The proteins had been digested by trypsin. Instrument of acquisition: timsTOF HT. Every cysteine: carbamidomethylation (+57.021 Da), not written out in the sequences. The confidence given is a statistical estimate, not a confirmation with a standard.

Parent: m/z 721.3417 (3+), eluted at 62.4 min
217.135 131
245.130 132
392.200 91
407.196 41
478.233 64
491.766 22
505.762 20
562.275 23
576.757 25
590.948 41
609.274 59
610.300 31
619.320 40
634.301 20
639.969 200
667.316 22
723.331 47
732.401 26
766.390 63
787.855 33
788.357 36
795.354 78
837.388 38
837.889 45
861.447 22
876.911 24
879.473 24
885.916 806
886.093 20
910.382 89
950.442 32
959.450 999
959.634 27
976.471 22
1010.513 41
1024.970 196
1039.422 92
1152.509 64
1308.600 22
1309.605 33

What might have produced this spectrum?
{"LMFPVEHGVIEDWMAMEK": 0.99}

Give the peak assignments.
217.135 (a2); 245.130 (b2); 392.200 (b3); 407.196 (y3); 478.233 (y4); 505.762 (b9²⁺); 576.757 (y9²⁺); 590.948 (y15³⁺); 609.274 (y5); 619.320 (int PVEHGV); 639.969 (y16³⁺); 723.331 (y12²⁺); 787.855 (y13²⁺); 788.357 (y13²⁺ M+1); 795.354 (y6); 837.388 (y14²⁺); 837.889 (y14²⁺ M+1); 876.911 (y15-H2O²⁺); 885.916 (y15²⁺); 910.382 (y7); 950.442 (y16-H2O²⁺); 959.450 (y16²⁺); 1010.513 (b9); 1024.970 (y17²⁺); 1039.422 (y8); 1152.509 (y9); 1308.600 (y11); 1309.605 (y11 M+1)